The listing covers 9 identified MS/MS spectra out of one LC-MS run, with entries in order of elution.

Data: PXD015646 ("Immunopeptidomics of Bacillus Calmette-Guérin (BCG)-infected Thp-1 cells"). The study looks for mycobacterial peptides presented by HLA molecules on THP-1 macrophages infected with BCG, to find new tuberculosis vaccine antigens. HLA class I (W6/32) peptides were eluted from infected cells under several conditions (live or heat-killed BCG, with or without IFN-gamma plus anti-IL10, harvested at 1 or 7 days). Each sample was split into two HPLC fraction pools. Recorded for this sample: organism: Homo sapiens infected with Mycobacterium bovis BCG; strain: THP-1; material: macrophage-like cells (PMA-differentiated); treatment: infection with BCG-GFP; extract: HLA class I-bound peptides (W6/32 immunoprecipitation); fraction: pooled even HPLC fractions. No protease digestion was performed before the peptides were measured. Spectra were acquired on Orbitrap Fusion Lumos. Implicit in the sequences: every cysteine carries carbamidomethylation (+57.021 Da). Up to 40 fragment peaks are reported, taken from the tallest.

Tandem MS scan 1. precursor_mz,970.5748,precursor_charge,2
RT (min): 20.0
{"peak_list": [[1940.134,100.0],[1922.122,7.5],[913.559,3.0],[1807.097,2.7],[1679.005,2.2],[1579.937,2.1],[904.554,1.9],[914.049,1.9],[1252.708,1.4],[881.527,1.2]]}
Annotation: precursor (1940.134), b17 (1807.097), b16 (1679.005), b15 (1579.937), b12 (1252.708), b8 (881.527)
Assignment: PKRKAKGDAKGDKAKVKD
Conf.: good
Alternative assignments: none
Mods: none
Share of listed intensity explained: 88%
Order taken from the database: P1-D8, A9-D12, K13-K15

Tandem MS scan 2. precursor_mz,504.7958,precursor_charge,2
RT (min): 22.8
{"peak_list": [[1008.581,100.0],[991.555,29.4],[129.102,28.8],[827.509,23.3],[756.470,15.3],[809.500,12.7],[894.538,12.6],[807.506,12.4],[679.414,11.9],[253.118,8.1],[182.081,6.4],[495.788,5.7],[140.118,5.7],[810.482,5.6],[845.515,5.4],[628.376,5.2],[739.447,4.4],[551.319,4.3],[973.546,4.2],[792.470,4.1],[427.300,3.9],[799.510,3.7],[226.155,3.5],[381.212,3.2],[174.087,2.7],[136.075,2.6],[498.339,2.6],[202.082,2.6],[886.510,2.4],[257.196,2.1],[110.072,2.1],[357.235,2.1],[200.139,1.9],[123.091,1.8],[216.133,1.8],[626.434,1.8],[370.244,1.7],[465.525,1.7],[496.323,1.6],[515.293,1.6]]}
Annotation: precursor (1008.581), b8 (827.509), b7 (756.470), b8-H2O (809.500), y8 (894.538), y7 (807.506), y6 (679.414), y2 (253.118), y1 (182.081), precursor-H2O++ (495.788), b8-NH3 (810.482), b6 (628.376), b7-NH3 (739.447), y5 (551.319), internal KKGL (427.300), a8 (799.510), y3 (381.212), a2 (174.087), imm(Y) (136.075), b2 (202.082), internal GLKA (370.244), b5 (515.293)
Assignment: NSKKGLKAY
Conf.: firm
Alternative assignments: none
Mods: none
Share of listed intensity explained: 71%
Order taken from the database: none

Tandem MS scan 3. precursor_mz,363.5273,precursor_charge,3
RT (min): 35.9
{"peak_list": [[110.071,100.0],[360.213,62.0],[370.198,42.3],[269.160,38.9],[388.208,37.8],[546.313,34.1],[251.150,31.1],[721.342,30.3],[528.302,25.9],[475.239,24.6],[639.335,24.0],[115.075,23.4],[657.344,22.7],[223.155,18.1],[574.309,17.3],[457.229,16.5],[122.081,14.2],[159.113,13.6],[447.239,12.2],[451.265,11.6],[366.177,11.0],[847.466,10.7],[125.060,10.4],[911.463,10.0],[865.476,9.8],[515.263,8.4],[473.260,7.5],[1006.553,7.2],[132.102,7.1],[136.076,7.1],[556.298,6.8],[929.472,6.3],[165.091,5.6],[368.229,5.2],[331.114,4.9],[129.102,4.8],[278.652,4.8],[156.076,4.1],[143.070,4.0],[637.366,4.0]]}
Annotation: imm(H) (110.071), a3 (360.213), b3-H2O (370.198), y2 (269.160), b3 (388.208), a5 (546.313), b2 (251.150), b6 (721.342), b4 (475.239), b6-CH4SO (657.344), a2 (223.155), b5 (574.309), b4-H2O (457.229), y4-CH4SO (451.265), y4 (515.263), y1 (132.102), b5-H2O (556.298), y3 (368.229), b5-H2O++ (278.652), y6-CH4SO (637.366)
Assignment: HLHSVM(ox)VHL
Conf.: firm
Alternative assignments: none
Mods: oxidation on M6
Share of listed intensity explained: 71%
Order taken from the database: H1-L2

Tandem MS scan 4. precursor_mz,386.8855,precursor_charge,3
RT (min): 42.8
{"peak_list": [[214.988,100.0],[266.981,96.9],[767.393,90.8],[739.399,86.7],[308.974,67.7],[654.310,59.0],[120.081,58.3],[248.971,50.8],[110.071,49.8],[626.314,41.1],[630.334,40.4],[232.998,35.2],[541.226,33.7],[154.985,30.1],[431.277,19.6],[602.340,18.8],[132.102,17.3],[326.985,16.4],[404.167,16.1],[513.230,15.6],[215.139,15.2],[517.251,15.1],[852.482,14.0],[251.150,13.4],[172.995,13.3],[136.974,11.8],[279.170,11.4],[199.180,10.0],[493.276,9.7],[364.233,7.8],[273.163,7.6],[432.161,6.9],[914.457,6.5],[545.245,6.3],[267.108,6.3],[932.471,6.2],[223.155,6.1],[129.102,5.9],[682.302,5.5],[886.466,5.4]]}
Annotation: b6 (767.393), a6 (739.399), imm(F) (120.081), imm(H) (110.071), b5 (630.334), internal HEHH (541.226), a5 (602.340), y1 (132.102), internal HEH (404.167), internal LHEH (517.251), y2 (279.170), a2 (199.180), b4 (493.276), b3 (364.233), y7-H2O (914.457), y7 (932.471)
Assignment: ILHEHHIFL
Conf.: firm
Alternative assignments: none
Mods: none
Share of listed intensity explained: 42%
Order taken from the database: none

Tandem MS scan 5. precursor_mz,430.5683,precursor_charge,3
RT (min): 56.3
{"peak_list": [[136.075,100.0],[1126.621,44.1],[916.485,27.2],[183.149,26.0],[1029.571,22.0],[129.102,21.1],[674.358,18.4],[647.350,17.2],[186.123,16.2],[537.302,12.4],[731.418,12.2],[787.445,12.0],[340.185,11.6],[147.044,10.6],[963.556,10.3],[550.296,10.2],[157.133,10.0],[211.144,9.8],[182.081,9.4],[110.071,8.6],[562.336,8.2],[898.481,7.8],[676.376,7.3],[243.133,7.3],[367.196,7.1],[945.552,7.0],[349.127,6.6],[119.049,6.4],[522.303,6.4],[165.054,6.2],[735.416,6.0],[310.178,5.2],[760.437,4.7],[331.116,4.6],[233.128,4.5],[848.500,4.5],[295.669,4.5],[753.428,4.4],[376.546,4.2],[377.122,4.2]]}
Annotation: imm(Y) (136.075), y10 (1126.621), y8 (916.485), internal PI-CO (183.149), y9 (1029.571), y6 (674.358), internal PIELHG (647.350), internal GK (186.123), y5 (537.302), y7 (787.445), internal PIE (340.185), internal PI (211.144), y1 (182.081), imm(H) (110.071), y8-H2O (898.481), internal IE (243.133), y3 (367.196), y2 (310.178), a2 (233.128)
Assignment: YPIELHGIGKY
Conf.: firm
Alternative assignments: none
Mods: none
Share of listed intensity explained: 70%
Order taken from the database: G7-I8

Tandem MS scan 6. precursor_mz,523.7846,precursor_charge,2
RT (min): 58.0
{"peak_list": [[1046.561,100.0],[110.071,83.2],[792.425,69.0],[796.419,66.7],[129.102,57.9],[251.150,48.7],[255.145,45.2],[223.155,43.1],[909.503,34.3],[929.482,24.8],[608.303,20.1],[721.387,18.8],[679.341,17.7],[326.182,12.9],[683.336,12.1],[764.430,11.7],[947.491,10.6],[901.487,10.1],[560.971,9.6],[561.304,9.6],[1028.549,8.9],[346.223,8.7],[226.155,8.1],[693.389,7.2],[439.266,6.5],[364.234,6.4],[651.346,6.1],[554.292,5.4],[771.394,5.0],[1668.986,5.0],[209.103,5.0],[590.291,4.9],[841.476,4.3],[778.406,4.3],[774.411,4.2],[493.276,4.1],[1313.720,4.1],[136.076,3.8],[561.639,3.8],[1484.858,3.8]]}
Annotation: precursor (1046.561), imm(H) (110.071), b7 (792.425), y7 (796.419), b2 (251.150), y2 (255.145), a2 (223.155), y8 (909.503), b8 (929.482), b5 (608.303), b6 (721.387), y3 (326.182), y6 (683.336), a7 (764.430), a8 (901.487), b3-H2O (346.223), a6 (693.389), y4 (439.266), b3 (364.234), y5 (554.292), internal AH (209.103), b5-H2O (590.291), y7-H2O (778.406), b7-H2O (774.411), b4 (493.276)
Assignment: HLLEDIAHV
Conf.: firm
Alternative assignments: none
Mods: none
Share of listed intensity explained: 81%
Order taken from the database: none

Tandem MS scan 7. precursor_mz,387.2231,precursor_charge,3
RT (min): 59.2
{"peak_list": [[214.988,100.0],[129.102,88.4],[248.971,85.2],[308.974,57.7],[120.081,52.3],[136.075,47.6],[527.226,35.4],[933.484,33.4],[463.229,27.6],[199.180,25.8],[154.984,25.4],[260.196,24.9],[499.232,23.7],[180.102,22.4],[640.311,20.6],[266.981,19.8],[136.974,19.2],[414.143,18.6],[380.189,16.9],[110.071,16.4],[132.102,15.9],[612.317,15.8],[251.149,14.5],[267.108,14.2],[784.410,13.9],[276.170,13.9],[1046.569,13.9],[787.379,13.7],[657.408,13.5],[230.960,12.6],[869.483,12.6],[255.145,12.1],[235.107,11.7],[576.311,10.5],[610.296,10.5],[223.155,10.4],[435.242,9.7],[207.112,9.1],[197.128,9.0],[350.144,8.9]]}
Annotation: imm(F) (120.081), internal LM(ox)EH (527.226), y7 (933.484), a2 (199.180), y2 (260.196), b5 (640.311), internal M(ox)EH (414.143), internal EHI (380.189), imm(H) (110.071), y1 (132.102), a5 (612.317), y8 (1046.569), y5 (657.408), y7-CH4SO (869.483), b5-CH4SO (576.311)
Assignment: LLM(ox)EHIFKL
Conf.: firm
Alternative assignments: none
Mods: oxidation on M3
Share of listed intensity explained: 32%
Order taken from the database: M3-E4, I6-F7

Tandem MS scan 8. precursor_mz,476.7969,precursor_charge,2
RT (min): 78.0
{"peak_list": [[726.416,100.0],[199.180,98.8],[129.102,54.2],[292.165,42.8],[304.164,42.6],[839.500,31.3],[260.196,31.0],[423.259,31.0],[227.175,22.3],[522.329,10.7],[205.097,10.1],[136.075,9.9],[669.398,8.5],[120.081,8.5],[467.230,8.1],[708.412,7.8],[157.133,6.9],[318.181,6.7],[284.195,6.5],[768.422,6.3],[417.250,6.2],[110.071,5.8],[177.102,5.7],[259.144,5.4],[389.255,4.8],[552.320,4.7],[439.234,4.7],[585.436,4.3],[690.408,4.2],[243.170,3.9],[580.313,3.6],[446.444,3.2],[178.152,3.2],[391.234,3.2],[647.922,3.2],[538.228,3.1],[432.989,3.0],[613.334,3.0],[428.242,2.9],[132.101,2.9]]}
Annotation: y6 (726.416), a2 (199.180), internal YK (292.165), internal GFV (304.164), y7 (839.500), y2 (260.196), y3 (423.259), b2 (227.175), y4 (522.329), internal GF (205.097), imm(Y) (136.075), y5 (669.398), imm(F) (120.081), internal GFVY (467.230), internal LGF (318.181), b3 (284.195), internal LGFV (417.250), internal GF-CO (177.102), y2-NH3 (243.170), internal VYK (391.234), y1 (132.101)
Assignment: LLGFVYKL
Conf.: firm
Alternative assignments: none
Mods: none
Share of listed intensity explained: 78%
Order taken from the database: none

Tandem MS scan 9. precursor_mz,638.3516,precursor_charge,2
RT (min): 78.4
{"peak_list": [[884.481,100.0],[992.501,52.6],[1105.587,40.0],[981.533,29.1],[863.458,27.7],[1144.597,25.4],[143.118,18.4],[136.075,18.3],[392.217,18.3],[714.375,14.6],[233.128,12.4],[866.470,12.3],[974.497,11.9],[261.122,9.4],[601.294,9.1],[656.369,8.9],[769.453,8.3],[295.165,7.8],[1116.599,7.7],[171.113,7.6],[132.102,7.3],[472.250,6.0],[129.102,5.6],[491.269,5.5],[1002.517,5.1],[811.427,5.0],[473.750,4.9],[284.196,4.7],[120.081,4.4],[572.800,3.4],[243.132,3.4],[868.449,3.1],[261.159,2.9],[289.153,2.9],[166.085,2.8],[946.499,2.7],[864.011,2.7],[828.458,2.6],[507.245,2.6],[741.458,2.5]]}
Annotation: b8 (884.481), y8 (992.501), y9 (1105.587), b9 (981.533), y7 (863.458), b10 (1144.597), a2 (143.118), imm(Y) (136.075), y3 (392.217), internal PY-CO (233.128), b8-H2O (866.470), y8-H2O (974.497), internal PY (261.122), b6 (656.369), b7 (769.453), y2 (295.165), a10 (1116.599), b2 (171.113), y1 (132.102), internal SRLD (472.250), b9++ (491.269), b3 (284.196), b10++ (572.800), internal LE (243.132), y4 (507.245), a7 (741.458)
Assignment: GLLESRLDPYL
Conf.: firm
Alternative assignments: none
Mods: none
Share of listed intensity explained: 87%
Order taken from the database: G1-L2, S5-R6